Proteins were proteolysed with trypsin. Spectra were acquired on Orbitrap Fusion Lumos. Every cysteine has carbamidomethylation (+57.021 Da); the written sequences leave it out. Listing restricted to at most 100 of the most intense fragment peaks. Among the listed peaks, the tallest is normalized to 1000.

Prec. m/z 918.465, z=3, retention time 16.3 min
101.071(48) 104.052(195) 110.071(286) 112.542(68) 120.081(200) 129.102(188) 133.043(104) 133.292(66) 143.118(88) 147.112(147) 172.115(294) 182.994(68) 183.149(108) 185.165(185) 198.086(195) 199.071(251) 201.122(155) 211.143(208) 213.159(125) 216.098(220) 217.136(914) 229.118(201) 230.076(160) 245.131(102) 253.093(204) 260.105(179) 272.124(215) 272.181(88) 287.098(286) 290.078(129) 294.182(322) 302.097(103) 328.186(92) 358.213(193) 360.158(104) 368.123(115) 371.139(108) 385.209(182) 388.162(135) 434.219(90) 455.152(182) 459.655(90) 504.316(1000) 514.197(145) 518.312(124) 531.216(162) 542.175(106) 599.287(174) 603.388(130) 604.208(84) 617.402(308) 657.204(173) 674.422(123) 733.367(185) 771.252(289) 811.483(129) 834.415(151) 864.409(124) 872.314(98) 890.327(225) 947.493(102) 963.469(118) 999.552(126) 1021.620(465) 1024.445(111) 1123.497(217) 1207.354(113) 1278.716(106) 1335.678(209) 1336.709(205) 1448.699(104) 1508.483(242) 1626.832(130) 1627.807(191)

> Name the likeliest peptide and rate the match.
MIDNGIGVDLVCMGEQPLHAVPLFK (prob. 0.99)

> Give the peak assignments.
147.11 is y1 +K | 294.18 is y2 +F | 504.32 is y4 +PL | 603.39 is y5 +V | 674.42 is y6 +A | 811.48 is y7 +H | 1021.62 is y9 +PL | 1278.72 is y11 +EQ | 1626.83 is y14 +CMG | 245.13 is b2 +MI | 360.16 is b3 +D | 531.22 is b5 +NG | 129.10 is y1-H2O | 514.20 is b5-NH3 | 217.14 is a2 | 272.12 is int(GVD) | 287.10 is int(DNG) | 328.19 is int(VDL) | 358.21 is int(PLF) | 385.21 is int(IGVD) | 518.31 is int(PLHAV) | 101.07 is immonium Q | 104.05 is immonium M | 110.07 is immonium H | 120.08 is immonium F | 133.04 is immonium C(cam)

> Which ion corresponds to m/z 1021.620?
m/z 1021.620 corresponds to y9, i.e. the last 9 residues (PLHAVPLFK), charge 1+.

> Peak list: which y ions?
y1, y2, y4, y5, y6, y7, y9, y11 and y14.